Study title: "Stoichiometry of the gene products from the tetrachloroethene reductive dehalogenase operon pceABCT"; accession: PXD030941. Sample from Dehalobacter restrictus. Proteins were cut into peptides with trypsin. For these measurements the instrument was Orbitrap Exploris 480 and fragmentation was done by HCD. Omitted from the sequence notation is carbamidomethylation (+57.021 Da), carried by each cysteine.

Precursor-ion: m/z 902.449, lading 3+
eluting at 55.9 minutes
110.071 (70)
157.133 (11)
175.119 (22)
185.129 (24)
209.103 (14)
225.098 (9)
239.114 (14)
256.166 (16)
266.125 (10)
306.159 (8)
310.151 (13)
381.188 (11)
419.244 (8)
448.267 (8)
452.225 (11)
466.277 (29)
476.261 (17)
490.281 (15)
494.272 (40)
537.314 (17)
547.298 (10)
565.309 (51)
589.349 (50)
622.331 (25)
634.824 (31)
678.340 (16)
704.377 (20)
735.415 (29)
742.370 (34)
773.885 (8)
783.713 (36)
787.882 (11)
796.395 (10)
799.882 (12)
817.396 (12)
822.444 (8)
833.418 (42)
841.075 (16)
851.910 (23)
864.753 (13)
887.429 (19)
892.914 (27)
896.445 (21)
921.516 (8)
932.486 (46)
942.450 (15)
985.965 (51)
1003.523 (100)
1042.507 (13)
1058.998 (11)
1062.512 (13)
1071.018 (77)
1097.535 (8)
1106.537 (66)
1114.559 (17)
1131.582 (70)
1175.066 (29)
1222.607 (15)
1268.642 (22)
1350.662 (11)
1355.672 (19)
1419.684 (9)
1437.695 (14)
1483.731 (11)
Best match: IAATHAGISVGEDGASHQAVEDVALMR [99%]
Modified residues: none | Formula: C113H185N35O40S | Theoretical neutral mass: 2704.3239 Da | Explained intensity: 95% | Bond coverage: 24 of 26 | From protein: Transketolase family protein (GQ588_14210, A0A857DK10) | Protein positions: 111-137 | Species: Dehalobacter restrictus | Order taken from the database: G11-E12, G14-A15
Explained peaks:
ion	m/z
immonium H	110.071
a_2	157.133
y_1	175.119
b_2	185.129
internal HA	209.103
internal SH	225.098
internal TH	239.114
b_3	256.166
internal HQ	266.125
y_2	306.159
internal ATH	310.151
internal AATH	381.188
y_3	419.244
a_5	466.277
b_5-H2O	476.261
y_4	490.281
b_5	494.272
a_6	537.314
b_6-H2O	547.298
b_6	565.309
y_5	589.349
b_7	622.331
y_11(2+)	634.824
y_12(2+)	678.340
y_6	704.377
b_8	735.415
y_14(2+)	742.370
b_17(2+)	787.882
y_15(2+)	799.882
y_24(3+)	817.396
b_9	822.444
y_7	833.418
y_25(3+)	841.075
b_18(2+)	851.910
y_26(3+)	864.753
b_19(2+)	887.429
y_17(2+)	892.914
prec-H2O(3+)	896.445
b_10	921.516
y_8	932.486
y_18(2+)	942.450
y_19(2+)	985.965
y_9	1003.523
y_20(2+)	1042.507
b_22(2+)	1058.998
y_21-NH3(2+)	1062.512
y_21(2+)	1071.018
y_22-H2O(2+)	1097.535
y_22(2+)	1106.537
y_10-NH3	1114.559
y_10	1131.582
y_23(2+)	1175.066
b_13	1222.607
y_11	1268.642
b_15	1350.662
y_12	1355.672
b_16-H2O	1419.684
b_16	1437.695
y_14	1483.731